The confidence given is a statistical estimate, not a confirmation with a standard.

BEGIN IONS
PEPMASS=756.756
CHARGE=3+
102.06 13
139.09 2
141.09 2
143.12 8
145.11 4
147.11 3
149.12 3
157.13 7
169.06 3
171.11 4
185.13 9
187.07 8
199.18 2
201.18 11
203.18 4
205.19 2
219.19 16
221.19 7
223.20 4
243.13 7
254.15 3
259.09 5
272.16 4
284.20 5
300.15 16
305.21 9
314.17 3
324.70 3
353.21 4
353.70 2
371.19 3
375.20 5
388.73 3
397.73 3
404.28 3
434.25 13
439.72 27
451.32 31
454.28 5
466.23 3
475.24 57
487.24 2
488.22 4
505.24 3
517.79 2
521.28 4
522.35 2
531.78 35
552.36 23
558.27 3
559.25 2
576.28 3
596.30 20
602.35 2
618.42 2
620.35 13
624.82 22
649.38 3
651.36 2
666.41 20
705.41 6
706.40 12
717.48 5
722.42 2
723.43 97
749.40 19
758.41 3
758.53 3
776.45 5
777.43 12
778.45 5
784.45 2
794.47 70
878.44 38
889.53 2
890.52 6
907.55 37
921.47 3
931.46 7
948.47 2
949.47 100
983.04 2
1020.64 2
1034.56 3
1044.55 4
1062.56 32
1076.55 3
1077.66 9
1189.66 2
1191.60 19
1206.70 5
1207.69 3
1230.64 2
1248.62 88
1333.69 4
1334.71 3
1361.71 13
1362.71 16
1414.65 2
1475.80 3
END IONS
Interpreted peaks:
451.32,y1 +K(itraq8)
552.36,y2 +T
666.41,y3 +N
723.43,y4 +G
794.47,y5 +A
397.73,y5^2
907.55,y6 +L
454.28,y6^2
1077.66,y8 +GI
1206.70,y9 +E
434.25,b1 +(itraq8)-E
521.28,b2 +S
620.35,b3 +V
749.40,b4 +E
878.44,b5 +E
949.47,b6 +A
1062.56,b7 +I
1191.60,b8 +E
1248.62,b9 +G
1361.71,b10 +I
649.38,y3-NH3
324.70,y3-H2O^2
705.41,y4-H2O
706.40,y4-NH3
353.21,y4-H2O^2
353.70,y4-NH3^2
776.45,y5-H2O
777.43,y5-NH3
388.73,y5-H2O^2
889.53,y6-H2O
890.52,y6-NH3
1189.66,y9-NH3
602.35,b3-H2O
931.46,b6-H2O
1044.55,b7-H2O
921.47,a6
1034.56,a7
143.12,GI-CO internal
157.13,AI-CO internal
169.06,EG-H2O internal
171.11,GI internal
185.13,AI internal
187.07,EG internal
243.13,IE internal
259.09,EE internal
284.20,GIL internal
300.15,IEG internal
314.17,EAI internal
371.19,AIEG internal
102.06,imm(E)
305.21,intact tag
1362.71,b10 13C
First choice: (itraq8)-ESVEEAIEGILAGNTK(itraq8) [99%]
PTMs: an iTRAQ 8-plex tag on the N-terminus and an iTRAQ 8-plex tag on K16; Elemental formula: C84[13C]14H166N24[15N]2O34; Share of listed intensity explained: 73%; Bonds covered: 15 of 15; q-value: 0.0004; Source protein: NAD-dependent epimerase/dehydratase domain-containing protein (PTTT1_LOCUS7589, A0A8J9X3M8); Species: Phaeodactylum tricornutum; Neutral mass: 2267.246 Da

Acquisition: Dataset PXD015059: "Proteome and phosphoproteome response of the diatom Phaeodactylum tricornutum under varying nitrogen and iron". The sample was obtained from Phaeodactylum tricornutum. The sample: material: cells. Protein digestion was performed with trypsin. What were the spectra measured on? LTQ Orbitrap Velos.